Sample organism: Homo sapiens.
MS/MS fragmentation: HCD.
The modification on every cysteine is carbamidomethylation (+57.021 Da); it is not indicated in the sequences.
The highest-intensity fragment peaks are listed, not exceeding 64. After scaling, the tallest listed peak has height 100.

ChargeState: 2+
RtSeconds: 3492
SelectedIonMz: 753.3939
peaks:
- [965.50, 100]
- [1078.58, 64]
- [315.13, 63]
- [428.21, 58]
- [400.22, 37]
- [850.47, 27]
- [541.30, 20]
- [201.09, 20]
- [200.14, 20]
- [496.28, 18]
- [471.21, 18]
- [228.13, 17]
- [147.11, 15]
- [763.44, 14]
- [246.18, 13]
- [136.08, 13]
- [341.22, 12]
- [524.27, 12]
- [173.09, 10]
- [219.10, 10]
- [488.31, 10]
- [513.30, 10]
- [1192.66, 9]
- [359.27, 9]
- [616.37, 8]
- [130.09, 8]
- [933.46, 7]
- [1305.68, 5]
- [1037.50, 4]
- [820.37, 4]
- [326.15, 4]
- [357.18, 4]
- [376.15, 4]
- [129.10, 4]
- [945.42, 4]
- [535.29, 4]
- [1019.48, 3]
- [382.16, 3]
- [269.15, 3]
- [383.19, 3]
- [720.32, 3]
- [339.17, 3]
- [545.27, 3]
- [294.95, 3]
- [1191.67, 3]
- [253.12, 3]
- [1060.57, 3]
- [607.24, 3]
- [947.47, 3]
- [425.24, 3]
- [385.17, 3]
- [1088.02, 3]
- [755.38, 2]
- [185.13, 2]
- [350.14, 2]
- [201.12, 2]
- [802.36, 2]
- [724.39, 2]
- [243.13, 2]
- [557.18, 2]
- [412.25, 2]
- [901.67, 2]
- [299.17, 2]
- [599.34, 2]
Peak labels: 147.11 is y1 +K | 246.18 is y2 +V | 359.27 is y3 +I | 488.31 is y4 +E | 616.37 is y5 +Q | 763.44 is y6 +F | 850.47 is y7 +S | 965.50 is y8 +D | 1078.58 is y9 +I | 1191.67 is y10 +L | 201.09 is b2 +AE | 315.13 is b3 +N | 428.21 is b4 +L | 541.30 is b5 +I | 129.10 is y1-H2O | 130.09 is y1-NH3 | 599.34 is y5-NH3 | 1060.57 is y9-H2O | 524.27 is b5-NH3 | 173.09 is a2 | 400.22 is a4 | 513.30 is a5 | 200.14 is internal-NL-CO | 228.13 is internal-NL | 243.13 is internal-EI | 339.17 is internal-ENL-H2O | 341.22 is internal-NLI | 357.18 is internal-ENL
Possible peptides:
1. AENLIDSFQEIVK 0.99
Modifications: none
Elemental formula: C67H108N16O23
Error: -2.7 ppm
Explained intensity: 77%
Observed mass: 1504.773 Da
Residues the ladder does not order: A1-E2